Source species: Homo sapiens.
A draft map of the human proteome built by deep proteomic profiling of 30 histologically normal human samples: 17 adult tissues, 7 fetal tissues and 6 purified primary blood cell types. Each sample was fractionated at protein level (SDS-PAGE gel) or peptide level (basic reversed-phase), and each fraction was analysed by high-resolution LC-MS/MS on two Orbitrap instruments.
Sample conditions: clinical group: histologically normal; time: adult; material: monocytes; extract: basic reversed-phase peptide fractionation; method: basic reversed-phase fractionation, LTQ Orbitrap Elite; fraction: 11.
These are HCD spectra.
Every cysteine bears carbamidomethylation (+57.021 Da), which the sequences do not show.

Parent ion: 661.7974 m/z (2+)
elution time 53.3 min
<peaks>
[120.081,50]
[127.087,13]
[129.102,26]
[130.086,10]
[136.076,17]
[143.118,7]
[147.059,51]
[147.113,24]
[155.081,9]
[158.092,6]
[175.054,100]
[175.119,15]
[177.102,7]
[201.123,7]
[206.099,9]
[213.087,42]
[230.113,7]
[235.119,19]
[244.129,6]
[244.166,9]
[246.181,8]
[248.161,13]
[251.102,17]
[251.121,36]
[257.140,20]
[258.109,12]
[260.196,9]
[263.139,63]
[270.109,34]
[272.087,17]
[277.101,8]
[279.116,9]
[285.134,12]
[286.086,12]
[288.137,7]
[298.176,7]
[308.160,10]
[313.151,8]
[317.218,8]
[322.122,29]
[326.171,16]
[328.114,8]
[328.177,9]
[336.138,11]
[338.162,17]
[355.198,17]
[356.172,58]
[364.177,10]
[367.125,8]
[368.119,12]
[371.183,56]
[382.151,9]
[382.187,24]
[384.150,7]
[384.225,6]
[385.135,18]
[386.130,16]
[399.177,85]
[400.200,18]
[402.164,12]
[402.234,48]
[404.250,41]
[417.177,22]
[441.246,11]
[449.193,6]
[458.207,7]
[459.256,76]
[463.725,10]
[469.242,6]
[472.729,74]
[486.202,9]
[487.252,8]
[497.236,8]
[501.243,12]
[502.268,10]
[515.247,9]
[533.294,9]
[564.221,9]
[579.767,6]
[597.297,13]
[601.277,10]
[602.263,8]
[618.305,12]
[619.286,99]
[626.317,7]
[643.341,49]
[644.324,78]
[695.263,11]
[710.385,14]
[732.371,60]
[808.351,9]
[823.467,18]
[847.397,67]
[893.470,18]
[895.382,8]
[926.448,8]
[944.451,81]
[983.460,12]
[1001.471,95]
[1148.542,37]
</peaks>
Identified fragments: 147.113 -> y(1) +K | 248.161 -> y(2) +T | 402.234 -> y(4) +PG | 459.256 -> y(5) +G | 619.286 -> y(6) +C | 732.371 -> y(7) +I | 847.397 -> y(8) +D | 944.451 -> y(9) +P | 472.729 -> y(9)++ | 1001.471 -> y(10) +G | 501.243 -> y(10)++ | 1148.542 -> y(11) +F | 175.054 -> b(1) +(+43.01)-M | 322.122 -> b(2) +F | 129.102 -> y(1)-H2O | 130.086 -> y(1)-NH3 | 384.225 -> y(4)-H2O | 441.246 -> y(5)-H2O | 601.277 -> y(6)-H2O | 602.263 -> y(6)-NH3 | 926.448 -> y(9)-H2O | 463.725 -> y(9)-H2O++ | 983.460 -> y(10)-H2O | 147.059 -> a(1) | 127.087 -> internal-GP-CO | 155.081 -> internal-GP | 213.087 -> internal-PD | 270.109 -> internal-GPD | 313.151 -> internal-GPGT | 326.171 -> internal-PDI | 417.177 -> internal-FGPD | 486.202 -> internal-PDIC | 120.081 -> immonium F
Peptide matches: {"(+43.01)-MFGPDICGPGTK": 0.99}
PTMs: carbamylation on the N-terminus; Monoisotopic mass: 1321.5795 Da; Bonds covered: 10 of 11; Protein match: Calreticulin (CALR, P27797); Residues: 131-142; Protein's organism: Homo sapiens; Neutral mass: 1321.580 Da